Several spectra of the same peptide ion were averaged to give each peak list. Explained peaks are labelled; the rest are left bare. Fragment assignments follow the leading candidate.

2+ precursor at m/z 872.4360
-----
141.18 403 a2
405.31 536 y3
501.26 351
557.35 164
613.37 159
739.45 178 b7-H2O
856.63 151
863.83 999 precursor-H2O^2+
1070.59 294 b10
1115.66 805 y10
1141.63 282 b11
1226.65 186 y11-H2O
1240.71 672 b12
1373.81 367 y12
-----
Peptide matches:
1. APTTEEKPSEAVVEEK: 90%
Modified residues: none
Calculated mass: 1742.8574 Da
Bonds covered: 6 of 15

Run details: Sample organism: Zea mays. These are HCD spectra. Expect fragment mass errors of up to 0.5 m/z.